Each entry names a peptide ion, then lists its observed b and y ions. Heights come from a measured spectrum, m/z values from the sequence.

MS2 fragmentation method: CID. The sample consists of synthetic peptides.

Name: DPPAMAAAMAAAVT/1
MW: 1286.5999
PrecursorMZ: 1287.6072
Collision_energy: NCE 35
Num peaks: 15
432.245 1 y5
583.254 1 b6
634.323 1 y7
654.292 1 b7
705.360 1 y8
725.329 1 b8
776.397 1 y9
856.369 3 b9
927.406 7 b10
978.475 1 y11
998.443 15 b11
1069.480 42 b12
1075.527 1 y12
1168.549 100 b13
1172.580 1 y13

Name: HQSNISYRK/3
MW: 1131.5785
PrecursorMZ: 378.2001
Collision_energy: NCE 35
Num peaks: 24
133.566 1 b2 2+
147.113 4 y1
152.111 1 y2 2+
177.082 1 b3 2+
234.104 15 b4 2+
266.125 10 b2
277.158 31 y4 2+
290.646 6 b5 2+
303.214 14 y2
333.700 33 y5 2+
334.162 33 b6 2+
353.157 10 b3
415.693 3 b7 2+
434.238 29 y7 2+
466.277 46 y3
467.200 97 b4
493.744 10 b8 2+
498.267 37 y8 2+
553.309 100 y4
580.284 20 b5
666.393 4 y5
667.316 2 b6
780.436 1 y6
867.468 1 y7

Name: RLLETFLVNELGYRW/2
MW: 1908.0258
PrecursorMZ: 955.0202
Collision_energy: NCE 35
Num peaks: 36
361.198 1 y2
383.277 2 b3
437.263 1 b7 2+
469.230 1 y7 2+
512.319 11 b4
524.262 1 y3
543.819 1 b9 2+
575.306 1 y9 2+
581.283 2 y4
608.340 3 b10 2+
613.367 2 b5
664.882 1 b11 2+
693.393 2 b12 2+
694.367 27 y5
699.364 2 y11 2+
760.435 5 b6
820.428 3 y13 2+
823.410 7 y6
852.975 100 b14 2+
873.519 13 b7
876.970 2 y14 2+
937.453 22 y7
972.588 9 b8
1036.521 6 y8
1086.631 6 b9
1149.605 6 y9
1215.673 33 b10
1296.674 7 y10
1328.757 10 b11
1385.779 7 b12
1397.721 21 y11
1526.764 3 y12
1548.842 5 b13
1639.848 6 y13
1704.943 1 b14
1752.932 6 y14

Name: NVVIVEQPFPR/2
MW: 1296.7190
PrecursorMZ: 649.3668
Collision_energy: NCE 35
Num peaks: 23
214.119 17 b2
272.172 15 y2
313.187 64 b3
387.201 1 y6 2+
419.240 6 y3
426.271 46 b4
436.735 2 y7 2+
493.277 1 y8 2+
516.293 89 y4
525.340 38 b5
542.811 48 y9 2+
592.345 4 y10 2+
644.352 4 y5
654.382 4 b6
773.394 63 y6
782.441 57 b7
872.462 100 y7
879.493 6 b8
985.547 92 y8
1026.562 23 b9
1084.615 74 y9
1123.615 5 b10
1183.683 1 y10

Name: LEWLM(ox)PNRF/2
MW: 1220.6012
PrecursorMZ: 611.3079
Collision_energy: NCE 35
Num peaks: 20
243.134 8 b2
267.145 1 y4 2+
322.187 3 y2
340.663 1 y5 2+
397.205 1 y6 2+
429.213 20 b3
436.230 1 y3
490.245 51 y7 2+
528.768 31 b8 2+
533.283 100 y4
542.297 12 b4
554.766 2 y8 2+
680.318 41 y5
689.333 39 b5
786.385 1 b6
793.403 20 y6
900.428 1 b7
979.482 21 y7
1056.530 2 b8
1108.524 1 y8

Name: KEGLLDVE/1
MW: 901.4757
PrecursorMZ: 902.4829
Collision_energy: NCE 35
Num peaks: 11
258.145 2 b2
315.166 1 b3
362.156 1 y3
428.250 5 b4
475.240 1 y4
541.334 22 b5
588.324 1 y5
645.345 3 y6
656.361 75 b6
755.430 100 b7
774.388 6 y7

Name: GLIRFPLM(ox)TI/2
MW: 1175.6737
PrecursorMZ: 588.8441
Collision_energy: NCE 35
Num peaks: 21
171.113 1 b2
233.150 46 y2
284.197 3 b3
294.187 1 b5 2+
380.185 12 y3
399.255 1 b7 2+
440.298 54 b4
447.249 1 y7 2+
472.773 45 b8 2+
493.269 3 y4
503.791 13 y8 2+
523.297 83 b9 2+
560.333 8 y9 2+
587.366 1 b5
684.419 4 b6
737.390 28 y6
797.503 24 b7
893.491 14 y7
944.539 100 b8
1006.575 5 y8
1045.586 3 b9